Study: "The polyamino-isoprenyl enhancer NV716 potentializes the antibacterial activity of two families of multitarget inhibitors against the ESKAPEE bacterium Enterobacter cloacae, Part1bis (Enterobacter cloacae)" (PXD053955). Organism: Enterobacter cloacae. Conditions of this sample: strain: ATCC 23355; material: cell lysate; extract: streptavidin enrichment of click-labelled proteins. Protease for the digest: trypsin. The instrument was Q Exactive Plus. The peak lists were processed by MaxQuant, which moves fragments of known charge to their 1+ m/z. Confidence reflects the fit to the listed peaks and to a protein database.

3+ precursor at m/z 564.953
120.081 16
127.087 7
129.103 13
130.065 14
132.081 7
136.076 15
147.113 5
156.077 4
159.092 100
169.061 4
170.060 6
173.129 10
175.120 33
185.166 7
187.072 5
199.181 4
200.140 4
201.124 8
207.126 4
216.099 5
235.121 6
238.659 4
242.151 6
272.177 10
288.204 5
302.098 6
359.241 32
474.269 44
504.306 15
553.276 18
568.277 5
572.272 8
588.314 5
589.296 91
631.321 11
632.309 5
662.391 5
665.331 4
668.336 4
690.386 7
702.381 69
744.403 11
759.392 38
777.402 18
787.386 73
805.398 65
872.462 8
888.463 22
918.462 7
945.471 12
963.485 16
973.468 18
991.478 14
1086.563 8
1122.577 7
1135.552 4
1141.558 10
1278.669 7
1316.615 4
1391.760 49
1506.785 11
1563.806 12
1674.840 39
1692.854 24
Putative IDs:
1. EGDLRPHWLDDALR | 0.99
Modifications: none
Elemental formula: C74H113N23O23
Monoisotopic mass: 1691.8380 Da
Explained intensity: 72%
Cleavages seen: 13 of 13
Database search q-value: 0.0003
From protein: Putative 4-hydroxy-4-methyl-2-oxoglutarate aldolase (DP202_02310, A0A330GFT1)
Residues: 206-219
Precursor neutral mass: 1691.837 Da
Labelled peaks:
159.092: imm(W)
169.061: b2-H2O
175.120: y1
187.072: b2
207.126: internal-PH-CO
235.121: internal-PH
288.204: y2
302.098: b3
359.241: y3
474.269: y4
504.306: internal-LRPH
553.276: b5-H2O
572.272: y5-NH3
589.296: y5
631.321: y10-NH3 2+
668.336: b6
702.381: y6
777.402: a7
787.386: b7-H2O
805.398: b7
888.463: y7
963.485: a8
973.468: b8-H2O
991.478: b8
1122.577: y9
1278.669: y10
1316.615: b11-H2O
1391.760: y11
1506.785: y12
1563.806: y13
1692.854: precursor